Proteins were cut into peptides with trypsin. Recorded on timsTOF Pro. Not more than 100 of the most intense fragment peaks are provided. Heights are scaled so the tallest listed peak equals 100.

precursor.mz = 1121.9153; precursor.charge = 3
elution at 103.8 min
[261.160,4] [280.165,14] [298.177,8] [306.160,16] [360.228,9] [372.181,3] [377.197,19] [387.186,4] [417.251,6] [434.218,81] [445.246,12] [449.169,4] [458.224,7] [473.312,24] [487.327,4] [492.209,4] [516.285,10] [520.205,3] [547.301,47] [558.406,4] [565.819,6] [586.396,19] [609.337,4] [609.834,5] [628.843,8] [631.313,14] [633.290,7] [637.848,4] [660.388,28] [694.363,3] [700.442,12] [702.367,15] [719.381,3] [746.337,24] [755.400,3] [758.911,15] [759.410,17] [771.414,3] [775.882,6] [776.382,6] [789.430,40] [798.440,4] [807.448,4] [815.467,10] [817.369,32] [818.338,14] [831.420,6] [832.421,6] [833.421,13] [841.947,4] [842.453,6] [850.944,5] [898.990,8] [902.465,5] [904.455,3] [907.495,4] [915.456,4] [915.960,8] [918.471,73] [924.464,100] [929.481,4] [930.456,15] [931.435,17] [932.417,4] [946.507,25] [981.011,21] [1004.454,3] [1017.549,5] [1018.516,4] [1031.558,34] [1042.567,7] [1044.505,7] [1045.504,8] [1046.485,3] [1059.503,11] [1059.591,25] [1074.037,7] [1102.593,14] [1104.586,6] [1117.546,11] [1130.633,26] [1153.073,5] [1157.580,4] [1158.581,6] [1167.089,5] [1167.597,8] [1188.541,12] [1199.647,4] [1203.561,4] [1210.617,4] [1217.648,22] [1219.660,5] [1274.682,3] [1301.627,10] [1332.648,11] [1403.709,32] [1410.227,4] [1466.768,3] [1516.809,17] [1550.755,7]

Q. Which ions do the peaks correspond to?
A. y2+ (306.160), y3+ (377.197), y4+ (434.218), y5+ (547.301), y6+ (660.388), y7+ (789.430), y8+ (918.471), y9+ (1031.558), y9++ (516.285), y10+ (1102.593), y12+ (1332.648), y14+ (1550.755), y14++ (775.882), y15++ (832.421), y17++ (924.464), y18++ (981.011), y20++ (1074.037), y21++ (1117.546), y22++ (1153.073), b2+ (261.160), b3+ (360.228), b4+ (473.312), b5+ (586.396), b6+ (700.442), b7+ (815.467), b8+ (946.507), b9+ (1059.591), b10+ (1130.633), b12+ (1274.682), b14+ (1516.809), y7-H2O+ (771.414), y17-H2O++ (915.456), y17-NH3++ (915.960), b7-NH3+ (798.440), b8-NH3+ (929.481), b9-NH3+ (1042.567), b11-H2O+ (1199.647), a5+ (558.406), internal IPS-H2O (280.165), internal IPS (298.177), internal SGEI (387.186), internal PSLF (445.246), internal FADD (449.169), internal PSLFAD (631.313), y14++ 13C (776.382)

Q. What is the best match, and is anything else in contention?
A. FLVLINDMLASGEIPSLFADDAIEEIIGAMR [99%]

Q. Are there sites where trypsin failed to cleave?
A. It has none.

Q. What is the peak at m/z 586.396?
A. At m/z 586.396: b5+, corresponding to the first 5 residues (FLVLI), charge 1+.

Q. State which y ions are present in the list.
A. y2, y3, y4, y5, y6, y7, y8, y9, y10, y12, y14, y15, y17, y18, y20, y21 and y22.

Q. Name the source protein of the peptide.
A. Dynein beta chain, ciliary (EDS130_LOCUS5098, A0A813T3S5, Adineta ricciae), residues 2959 to 2989; number of other genes with the same peptide: 3.